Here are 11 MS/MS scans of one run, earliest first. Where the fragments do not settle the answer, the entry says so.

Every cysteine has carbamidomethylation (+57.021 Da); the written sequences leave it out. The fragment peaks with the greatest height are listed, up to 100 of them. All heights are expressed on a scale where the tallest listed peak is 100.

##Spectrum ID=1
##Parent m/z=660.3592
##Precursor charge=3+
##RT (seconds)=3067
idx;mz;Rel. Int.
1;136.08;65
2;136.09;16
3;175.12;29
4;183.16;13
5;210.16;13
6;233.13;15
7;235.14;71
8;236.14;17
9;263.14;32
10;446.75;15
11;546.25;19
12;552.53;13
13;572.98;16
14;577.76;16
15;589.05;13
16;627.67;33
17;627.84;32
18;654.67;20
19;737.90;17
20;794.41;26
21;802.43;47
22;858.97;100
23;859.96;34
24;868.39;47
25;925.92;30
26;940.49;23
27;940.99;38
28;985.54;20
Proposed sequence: VYLENPKKDQNQVILR with a sodium ion in place of a proton (+21.982 Da); the site is not settled
Probability correct: 40%
What each peak is: 136.08 [imm. Y], 175.12 [y1], 235.14 [a2], 263.14 [b2], 572.98 [y14^3], 654.67 [parent-NH3^3], 802.43 [y13^2], 858.97 [y14^2], 940.49 [y15^2], 940.99 [y15^2+i], 985.54 [y8]

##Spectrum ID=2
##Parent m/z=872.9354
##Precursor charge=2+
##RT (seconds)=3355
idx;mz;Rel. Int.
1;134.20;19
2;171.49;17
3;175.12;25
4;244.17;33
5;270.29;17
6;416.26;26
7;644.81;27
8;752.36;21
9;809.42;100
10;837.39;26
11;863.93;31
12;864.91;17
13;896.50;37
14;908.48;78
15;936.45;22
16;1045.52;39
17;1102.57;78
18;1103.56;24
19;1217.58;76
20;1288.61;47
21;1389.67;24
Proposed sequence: AGLNTAN[Deamidated]GHVTYEAVAR
Probability correct: 95%
Monoisotopic mass: 1743.8540 Da
Intensity explained: 79%
Backbone bonds with an ion: 10 of 16
From protein: Alanine dehydrogenase (BATR1942_13785, A0ABM5M0W5)
What each peak is: 175.12 [y1], 416.26 [y4], 644.81 [y12^2], 752.36 [y14^2], 809.42 [y7], 837.39 [b9], 863.93 [parent-H2O^2], 908.48 [y8], 936.45 [b10], 1045.52 [y9], 1102.57 [y10], 1217.58 [y11], 1288.61 [y12], 1389.67 [y13]

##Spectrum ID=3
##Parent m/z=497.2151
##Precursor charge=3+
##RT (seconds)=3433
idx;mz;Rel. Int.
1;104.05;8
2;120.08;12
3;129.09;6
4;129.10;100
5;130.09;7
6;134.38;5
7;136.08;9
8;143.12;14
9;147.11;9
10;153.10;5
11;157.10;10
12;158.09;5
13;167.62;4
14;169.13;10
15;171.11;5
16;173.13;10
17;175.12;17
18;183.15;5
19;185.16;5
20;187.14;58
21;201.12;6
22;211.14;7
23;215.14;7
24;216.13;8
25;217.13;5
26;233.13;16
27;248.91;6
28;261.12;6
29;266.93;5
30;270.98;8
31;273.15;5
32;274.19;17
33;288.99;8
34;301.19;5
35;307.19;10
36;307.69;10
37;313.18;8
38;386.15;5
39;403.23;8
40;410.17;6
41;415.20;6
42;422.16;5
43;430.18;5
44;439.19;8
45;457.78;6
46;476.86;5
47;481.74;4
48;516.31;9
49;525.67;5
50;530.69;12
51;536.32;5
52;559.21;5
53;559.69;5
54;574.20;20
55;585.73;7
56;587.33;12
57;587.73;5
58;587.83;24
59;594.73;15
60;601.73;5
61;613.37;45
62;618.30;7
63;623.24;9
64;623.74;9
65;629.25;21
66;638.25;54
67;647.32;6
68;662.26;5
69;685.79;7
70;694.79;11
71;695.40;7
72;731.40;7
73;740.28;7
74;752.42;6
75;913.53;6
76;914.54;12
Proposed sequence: TLSPNYEAGSMGPK and a calcium ion in place of two protons (+37.947 Da), position not fixed by the fragments
Probability correct: 40%
What each peak is: 104.05 [imm. M], 129.10 [y1-H2O], 130.09 [y1-NH3], 136.08 [imm. Y], 147.11 [y1], 187.14 [a2], 215.14 [b2], 301.19 [y3], 415.20 [y4-NH3], 585.73 [y11-H2O^2], 594.73 [y11^2], 629.25 [y12-H2O^2], 638.25 [y12^2], 647.32 [y7], 685.79 [y13-H2O^2], 694.79 [y13^2]

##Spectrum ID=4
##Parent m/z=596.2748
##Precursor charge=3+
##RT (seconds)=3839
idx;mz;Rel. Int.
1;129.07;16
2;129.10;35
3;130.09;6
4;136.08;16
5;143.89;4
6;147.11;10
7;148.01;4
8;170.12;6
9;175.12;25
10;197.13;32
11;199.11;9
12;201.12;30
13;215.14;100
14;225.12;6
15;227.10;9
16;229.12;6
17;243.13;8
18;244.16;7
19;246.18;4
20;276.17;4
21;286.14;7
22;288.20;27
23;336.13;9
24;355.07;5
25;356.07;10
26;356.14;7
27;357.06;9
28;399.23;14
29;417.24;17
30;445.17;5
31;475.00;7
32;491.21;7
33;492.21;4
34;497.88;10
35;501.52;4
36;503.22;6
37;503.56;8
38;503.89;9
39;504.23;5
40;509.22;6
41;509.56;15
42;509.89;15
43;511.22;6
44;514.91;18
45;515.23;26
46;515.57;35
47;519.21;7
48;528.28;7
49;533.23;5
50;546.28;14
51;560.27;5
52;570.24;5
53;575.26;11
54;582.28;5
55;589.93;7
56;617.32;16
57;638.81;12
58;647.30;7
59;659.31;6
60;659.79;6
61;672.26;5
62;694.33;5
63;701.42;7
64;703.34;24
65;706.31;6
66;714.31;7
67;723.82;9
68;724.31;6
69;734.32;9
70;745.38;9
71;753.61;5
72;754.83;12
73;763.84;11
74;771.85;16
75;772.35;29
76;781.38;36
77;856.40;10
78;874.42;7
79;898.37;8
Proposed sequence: EIPEEYKEQAEELR and an aluminium ion in place of three protons (+23.958 Da), position not fixed by the fragments
Probability correct: 90%
From protein: Elongation factor G (fusA, A0ABN3ZF15)
What each peak is: 136.08 [imm. Y], 175.12 [y1], 215.14 [a2], 225.12 [b2-H2O], 243.13 [b2], 288.20 [y2], 356.14 [internal PEE], 399.23 [y3-H2O], 417.24 [y3], 445.17 [internal YKE[Cation:Al]], 515.57 [y12^3], 519.21 [internal PEEY], 528.28 [y4-H2O], 546.28 [y4], 617.32 [y5], 647.30 [internal PEEYK], 659.79 [y10^2], 724.31 [y11^2], 745.38 [y6], 763.84 [y12-H2O^2], 898.37 [y7]

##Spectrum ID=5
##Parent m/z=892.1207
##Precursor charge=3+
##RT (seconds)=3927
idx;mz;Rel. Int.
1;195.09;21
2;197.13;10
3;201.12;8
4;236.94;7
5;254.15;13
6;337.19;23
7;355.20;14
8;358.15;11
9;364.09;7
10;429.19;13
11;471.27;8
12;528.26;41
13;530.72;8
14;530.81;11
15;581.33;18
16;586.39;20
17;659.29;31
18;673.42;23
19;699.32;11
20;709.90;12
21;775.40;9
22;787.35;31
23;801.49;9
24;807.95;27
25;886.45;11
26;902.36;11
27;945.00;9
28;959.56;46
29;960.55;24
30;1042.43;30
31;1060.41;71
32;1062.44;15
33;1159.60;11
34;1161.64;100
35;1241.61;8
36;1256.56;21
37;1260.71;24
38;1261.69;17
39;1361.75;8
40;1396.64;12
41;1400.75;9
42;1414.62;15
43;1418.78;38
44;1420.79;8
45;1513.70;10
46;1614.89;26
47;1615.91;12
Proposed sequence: HGYAVMQN[Deamidated]GTPVGTVTTGTQSPTLKK
Probability correct: 90%
Monoisotopic mass: 2673.3432 Da
Intensity explained: 75%
Backbone bonds with an ion: 16 of 25
From protein: Aminomethyltransferase (gcvT, A0ABN3ZFM5)
What each peak is: 195.09 [b2], 197.13 [internal PV], 201.12 [internal TV], 254.15 [internal PVG], 355.20 [internal GTPV], 358.15 [b3], 429.19 [b4], 471.27 [y9-H2O^2], 528.26 [b5], 530.72 [b10^2], 530.81 [y10^2], 581.33 [y11^2], 586.39 [y5], 659.29 [b6], 673.42 [y6], 699.32 [b14-NH3^2], 709.90 [y14^2], 787.35 [b7], 801.49 [y7], 807.95 [y16^2], 886.45 [parent-NH3^3], 959.56 [y9], 1042.43 [b10-H2O], 1161.64 [y11], 1256.56 [b12], 1260.71 [y12], 1361.75 [y13], 1396.64 [b14-H2O], 1400.75 [y14-H2O], 1414.62 [b14], 1418.78 [y14], 1513.70 [b15], 1614.89 [y16]

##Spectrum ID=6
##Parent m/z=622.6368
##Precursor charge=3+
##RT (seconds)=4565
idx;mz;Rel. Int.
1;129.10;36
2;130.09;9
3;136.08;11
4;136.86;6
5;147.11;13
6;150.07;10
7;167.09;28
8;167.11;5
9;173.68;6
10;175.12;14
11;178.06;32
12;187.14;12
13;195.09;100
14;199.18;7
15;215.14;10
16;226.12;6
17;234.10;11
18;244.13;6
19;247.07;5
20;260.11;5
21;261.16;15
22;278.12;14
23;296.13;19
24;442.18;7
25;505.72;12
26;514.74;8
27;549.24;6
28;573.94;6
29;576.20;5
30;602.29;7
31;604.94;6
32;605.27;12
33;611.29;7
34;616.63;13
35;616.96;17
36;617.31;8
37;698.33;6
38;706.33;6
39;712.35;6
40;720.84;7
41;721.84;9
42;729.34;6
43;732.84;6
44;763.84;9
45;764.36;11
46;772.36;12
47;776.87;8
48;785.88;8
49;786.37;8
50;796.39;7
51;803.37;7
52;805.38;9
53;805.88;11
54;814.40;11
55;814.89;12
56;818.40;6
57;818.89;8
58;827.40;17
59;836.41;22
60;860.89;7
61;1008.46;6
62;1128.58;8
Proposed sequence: GHTLITTDGTTLLGADNK + a calcium ion in place of two protons (+37.947 Da) (site open)
Probability correct: 40%
What each peak is: 129.10 [y1-H2O], 130.09 [y1-NH3], 147.11 [y1], 167.09 [a2], 187.14 [internal TL-CO], 195.09 [b2], 215.14 [internal TL], 244.13 [y2-NH3], 261.16 [y2], 278.12 [b3-H2O], 296.13 [b3], 616.63 [parent-H2O^3], 616.96 [parent-NH3^3], 729.34 [y14^2], 776.87 [y15-H2O^2], 785.88 [y15^2], 803.37 [b16^2], 827.40 [y16-H2O^2], 836.41 [y16^2]

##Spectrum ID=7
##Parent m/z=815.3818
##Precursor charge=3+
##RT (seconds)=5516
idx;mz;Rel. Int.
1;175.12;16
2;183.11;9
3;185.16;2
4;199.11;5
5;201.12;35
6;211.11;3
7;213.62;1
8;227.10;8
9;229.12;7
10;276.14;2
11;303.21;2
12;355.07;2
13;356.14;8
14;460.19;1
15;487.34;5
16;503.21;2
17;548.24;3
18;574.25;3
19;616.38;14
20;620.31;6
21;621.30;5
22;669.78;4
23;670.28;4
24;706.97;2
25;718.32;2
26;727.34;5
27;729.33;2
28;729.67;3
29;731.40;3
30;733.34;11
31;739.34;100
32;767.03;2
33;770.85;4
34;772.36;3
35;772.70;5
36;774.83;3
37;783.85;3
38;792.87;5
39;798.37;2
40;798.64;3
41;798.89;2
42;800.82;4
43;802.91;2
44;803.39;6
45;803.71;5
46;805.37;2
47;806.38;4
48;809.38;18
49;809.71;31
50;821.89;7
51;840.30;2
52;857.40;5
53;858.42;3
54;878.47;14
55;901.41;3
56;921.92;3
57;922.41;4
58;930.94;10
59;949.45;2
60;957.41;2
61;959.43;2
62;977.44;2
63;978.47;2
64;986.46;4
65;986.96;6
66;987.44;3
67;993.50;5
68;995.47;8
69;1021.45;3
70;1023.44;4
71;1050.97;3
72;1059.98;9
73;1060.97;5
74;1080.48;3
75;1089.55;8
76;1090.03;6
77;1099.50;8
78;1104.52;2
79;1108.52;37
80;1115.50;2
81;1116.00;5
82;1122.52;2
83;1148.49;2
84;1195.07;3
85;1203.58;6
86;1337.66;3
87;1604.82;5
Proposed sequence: no peptide assigned

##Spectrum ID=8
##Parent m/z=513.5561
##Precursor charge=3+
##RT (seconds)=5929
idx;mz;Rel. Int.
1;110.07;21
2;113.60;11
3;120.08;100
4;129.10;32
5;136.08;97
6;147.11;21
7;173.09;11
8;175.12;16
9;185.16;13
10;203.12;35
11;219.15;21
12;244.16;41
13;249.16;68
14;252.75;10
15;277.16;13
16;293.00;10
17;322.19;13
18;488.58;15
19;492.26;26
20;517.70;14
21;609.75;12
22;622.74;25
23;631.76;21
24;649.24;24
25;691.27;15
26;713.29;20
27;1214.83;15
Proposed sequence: IYIDGDMITNMSK + a calcium ion in place of two protons (+37.947 Da) (site open)
Probability correct: 40%
What each peak is: 129.10 [y1-H2O], 136.08 [imm. Y], 147.11 [y1], 249.16 [a2], 277.16 [b2], 517.70 [y9^2], 631.76 [y11^2], 713.29 [y12^2]

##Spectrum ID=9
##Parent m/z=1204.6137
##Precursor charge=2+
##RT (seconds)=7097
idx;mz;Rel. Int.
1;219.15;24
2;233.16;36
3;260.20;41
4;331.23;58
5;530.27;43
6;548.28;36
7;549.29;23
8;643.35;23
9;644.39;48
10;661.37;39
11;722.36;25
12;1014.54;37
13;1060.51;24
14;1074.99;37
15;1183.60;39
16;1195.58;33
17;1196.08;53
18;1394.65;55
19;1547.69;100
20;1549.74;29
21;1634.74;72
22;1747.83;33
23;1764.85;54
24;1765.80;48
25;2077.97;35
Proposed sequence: LFWTLLSPNGGGEPTGDLAEAIK plus a sodium ion in place of a proton (+21.982 Da), site not determined
Probability correct: 40%
What each peak is: 233.16 [a2], 260.20 [y2], 331.23 [y3], 530.27 [b4-H2O], 548.28 [b4], 643.35 [b5-H2O], 644.39 [y6], 661.37 [b5], 1014.54 [y10], 1195.58 [parent-H2O^2], 1196.08 [parent-NH3^2], 1394.65 [b13], 1547.69 [y16], 1634.74 [y17], 1747.83 [y18], 1764.85 [b17], 2077.97 [b20]

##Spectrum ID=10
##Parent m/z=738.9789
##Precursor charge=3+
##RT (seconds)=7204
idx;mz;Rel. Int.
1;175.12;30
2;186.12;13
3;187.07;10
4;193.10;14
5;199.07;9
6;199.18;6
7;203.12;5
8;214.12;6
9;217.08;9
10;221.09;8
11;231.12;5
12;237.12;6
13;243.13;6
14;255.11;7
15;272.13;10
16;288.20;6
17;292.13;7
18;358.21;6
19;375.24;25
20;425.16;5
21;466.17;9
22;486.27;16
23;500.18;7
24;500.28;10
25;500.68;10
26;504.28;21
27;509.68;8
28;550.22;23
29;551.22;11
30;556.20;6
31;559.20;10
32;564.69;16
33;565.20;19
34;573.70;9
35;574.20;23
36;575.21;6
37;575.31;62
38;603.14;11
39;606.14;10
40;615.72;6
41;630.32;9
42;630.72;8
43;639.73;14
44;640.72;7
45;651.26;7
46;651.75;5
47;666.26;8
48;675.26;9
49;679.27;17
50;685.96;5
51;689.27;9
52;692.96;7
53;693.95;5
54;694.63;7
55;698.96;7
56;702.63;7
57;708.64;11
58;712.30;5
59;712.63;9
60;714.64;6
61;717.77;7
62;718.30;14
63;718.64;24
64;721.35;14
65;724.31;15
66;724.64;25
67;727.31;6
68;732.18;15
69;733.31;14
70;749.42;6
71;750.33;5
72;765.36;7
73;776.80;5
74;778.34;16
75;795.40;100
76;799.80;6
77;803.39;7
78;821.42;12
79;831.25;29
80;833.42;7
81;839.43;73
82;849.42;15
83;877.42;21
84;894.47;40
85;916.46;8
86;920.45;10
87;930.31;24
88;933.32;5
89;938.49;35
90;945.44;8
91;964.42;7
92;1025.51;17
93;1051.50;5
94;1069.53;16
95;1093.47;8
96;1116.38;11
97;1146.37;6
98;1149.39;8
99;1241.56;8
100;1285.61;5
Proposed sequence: DRYDEVVSEMVTYAESLR and an iron(III) ion in place of three protons (+52.911 Da), position not fixed by the fragments
Probability correct: 90%
From protein: Aldehyde dehydrogenase (BATR1942_08325, A0ABM5LXD2)
What each peak is: 175.12 [y1], 255.11 [b2-NH3], 272.13 [b2], 288.20 [y2], 358.21 [y3-NH3], 375.24 [y3], 486.27 [y4-H2O], 500.18 [b8-H2O^2], 504.28 [y4], 550.22 [b4], 564.69 [b9-H2O^2], 565.20 [b9-H2O^2+i], 573.70 [b9^2], 575.31 [y5], 721.35 [y6-NH3], 732.18 [b5], 821.42 [y7-H2O], 831.25 [b6], 839.43 [y7], 930.31 [b7], 938.49 [y8], 1069.53 [y9], 1285.61 [y11]

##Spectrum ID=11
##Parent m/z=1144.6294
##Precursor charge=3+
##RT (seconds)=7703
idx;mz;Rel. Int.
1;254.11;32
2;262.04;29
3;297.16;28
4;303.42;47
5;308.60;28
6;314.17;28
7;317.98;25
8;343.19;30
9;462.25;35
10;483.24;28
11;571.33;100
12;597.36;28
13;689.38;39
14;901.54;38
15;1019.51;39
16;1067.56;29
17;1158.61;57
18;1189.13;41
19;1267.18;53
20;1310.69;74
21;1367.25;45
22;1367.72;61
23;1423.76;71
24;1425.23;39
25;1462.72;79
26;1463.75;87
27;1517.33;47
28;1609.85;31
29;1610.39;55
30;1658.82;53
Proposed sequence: VNPSSVLLSGVLLLEHLGWQEAADLVVQSVEK at M+2
Probability correct: 85%
Monoisotopic mass: 3428.8555 Da
Intensity explained: 44%
Backbone bonds with an ion: 11 of 31
From protein: Isocitrate dehydrogenase [NADP] (BATR1942_12350, A0ABM5M049)
What each peak is: 462.25 [y4], 597.36 [internal PSSVLL], 689.38 [y6], 901.54 [y8], 1019.51 [y18^2], 1067.56 [y19-NH3^2], 1158.61 [y11], 1189.13 [y21^2], 1267.18 [y23^2], 1310.69 [y24^2], 1367.25 [y25^2], 1423.76 [y26^2], 1658.82 [y15]

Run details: Derived from Bacillus atrophaeus ATCC 9372. Sample conditions: strain: ATCC 9372; material: spores; extract: SDS-PAGE single band, trypsin digest. Cleavage enzyme: trypsin. Note that the instrument was Q Exactive HF.